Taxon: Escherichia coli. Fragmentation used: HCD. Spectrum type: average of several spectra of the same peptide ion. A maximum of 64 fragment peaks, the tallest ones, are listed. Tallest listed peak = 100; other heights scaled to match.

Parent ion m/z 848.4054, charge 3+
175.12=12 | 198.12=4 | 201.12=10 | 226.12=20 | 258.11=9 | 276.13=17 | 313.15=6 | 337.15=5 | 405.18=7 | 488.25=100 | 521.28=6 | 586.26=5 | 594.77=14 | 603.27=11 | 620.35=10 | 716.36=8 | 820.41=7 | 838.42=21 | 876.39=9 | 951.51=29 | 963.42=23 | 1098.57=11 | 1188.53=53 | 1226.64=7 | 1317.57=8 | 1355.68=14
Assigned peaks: 488.25 is y4+, 1188.53 is y10+, 951.51 is b9+, 963.42 is y8+, 838.42 is b8+, 226.12 is internal PQ, 276.13 is internal FQ, 1355.68 is b12+, 594.77 is y10++, 175.12 is y1+, 603.27 is y5+, 1098.57 is b10+, 620.35 is b6+, 876.39 is y7+, 258.11 is internal QE, 716.36 is y6+, 1317.57 is y11+, 405.18 is internal FQE, 1226.64 is b11+, 820.41 is b8-H2O+, 313.15 is internal PQS, 521.28 is b5+, 586.26 is internal PQSC(+57.02)L, 198.12 is internal PQ-CO
Assignment: LVGHNVSMIFQEPQSC(+57.02)LDPSER
Match confidence: almost certain
Could also be: none
Modifications: carbamidomethylation on C16
Chemical formula: C108H171N31O36S2
Monoisotopic mass: 2542.1944 Da
Explained intensity: 96%
Bonds covered: 13 of 21
Taxon: Escherichia coli
Residues the ladder does not order: L1-N5, S7-M8, P13-Q14, P19-E21